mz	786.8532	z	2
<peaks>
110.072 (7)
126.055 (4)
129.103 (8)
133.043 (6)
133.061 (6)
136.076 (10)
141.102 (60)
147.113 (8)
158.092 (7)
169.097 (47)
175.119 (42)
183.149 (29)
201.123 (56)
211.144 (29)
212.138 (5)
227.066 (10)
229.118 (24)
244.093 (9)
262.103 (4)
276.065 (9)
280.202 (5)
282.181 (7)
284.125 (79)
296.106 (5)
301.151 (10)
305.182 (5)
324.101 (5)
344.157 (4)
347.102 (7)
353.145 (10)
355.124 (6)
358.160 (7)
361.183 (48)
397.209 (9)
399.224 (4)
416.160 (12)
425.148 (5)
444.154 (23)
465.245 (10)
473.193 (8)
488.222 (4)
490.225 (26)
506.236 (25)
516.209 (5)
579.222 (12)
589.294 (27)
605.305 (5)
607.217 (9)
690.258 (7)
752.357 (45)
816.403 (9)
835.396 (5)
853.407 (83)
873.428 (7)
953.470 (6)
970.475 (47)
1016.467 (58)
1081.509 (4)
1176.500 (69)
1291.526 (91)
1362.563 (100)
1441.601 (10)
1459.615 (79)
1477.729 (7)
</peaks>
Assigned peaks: 133.043 -> immonium C(cam) | 136.076 -> immonium Y | 141.102 -> int(PA-CO) | 158.092 -> y1-NH3 | 169.097 -> int(PA) | 175.119 -> y1 | 183.149 -> a2 | 201.123 -> int(VE-CO) | 211.144 -> b2 | 229.118 -> int(VE) | 276.065 -> int(DC[Carbamidomethyl]) | 282.181 -> b3 | 284.125 -> int(PAD) | 296.106 -> int(C[Carbamidomethyl]Y-CO) | 324.101 -> int(C[Carbamidomethyl]Y) | 344.157 -> y3-NH3 | 347.102 -> int(ADC[Carbamidomethyl]) | 361.183 -> y3 | 397.209 -> b4 | 425.148 -> int(C[Carbamidomethyl]YT) | 444.154 -> int(PADC[Carbamidomethyl]) | 490.225 -> y4 | 589.294 -> y5 | 607.217 -> int(PADC[Carbamidomethyl]Y) | 752.357 -> y6 | 835.396 -> y7-H2O | 853.407 -> y7 | 1016.467 -> y8 | 1176.500 -> y9 | 1291.526 -> y10 | 1362.563 -> y11 | 1441.601 -> y12-H2O | 1459.615 -> y12
Match: IPADC[Carbamidomethyl]YTYVEGER
Match confidence: 0.99
Chemical formula: C68H101N17O24S
Theoretical neutral mass: 1571.6926 Da
Mass error: -0.5 ppm
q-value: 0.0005
Neutral mass: 1571.692 Da
Order not shown by the fragments: G11-E12

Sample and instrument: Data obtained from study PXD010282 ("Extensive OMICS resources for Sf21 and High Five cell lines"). Species listed for the study: Spodoptera frugiperda and Trichoplusia ni. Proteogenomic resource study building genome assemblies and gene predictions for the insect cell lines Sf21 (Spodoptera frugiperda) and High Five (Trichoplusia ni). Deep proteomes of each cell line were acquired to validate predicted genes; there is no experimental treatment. Sample details: strain: Sf21; material: cells; extract: tryptic peptides, high pH reversed-phase prefractionated; method: MaxQuant Andromeda peak list, HCD FTMS. Cleaved with trypsin. These are deconvoluted peaks, so an ion of higher charge, the precursor included, can appear at its 1+ m/z.